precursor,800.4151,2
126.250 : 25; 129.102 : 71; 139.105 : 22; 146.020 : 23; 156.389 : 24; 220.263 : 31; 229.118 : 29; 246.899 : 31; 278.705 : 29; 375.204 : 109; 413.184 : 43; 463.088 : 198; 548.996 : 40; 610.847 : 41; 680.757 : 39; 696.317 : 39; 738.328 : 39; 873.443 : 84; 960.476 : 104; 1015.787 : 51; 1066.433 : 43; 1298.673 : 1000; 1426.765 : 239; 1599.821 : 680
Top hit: [Acetyl]-MKPIQSPSGVASPMK (probable)
Chemical formula: C69H118N18O21S2
Calculated monoisotopic mass: 1598.8160 Da
Mass error: -0.2 ppm
Matched intensity: 75%
Bond coverage: 5 of 14
Protein match: Mitogen-activated protein kinase kinase 5 (MKK5, Q8RXG3)
Assignments:
  1298.673 y13
  1599.821 precursor
  1426.765 y14
  375.204 y3
  960.476 y10
  873.443 y9
  129.102 y1-18

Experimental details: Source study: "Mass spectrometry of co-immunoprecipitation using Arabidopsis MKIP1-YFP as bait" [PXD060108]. Taxon: Arabidopsis thaliana. Conditions of this sample: strain: Col-0; extract: anti-YFP co-immunoprecipitate. The proteins underwent trypsin digestion. For these measurements the instrument was Q Exactive. Where isotope peaks gave a fragment's charge, it was converted to its singly charged m/z.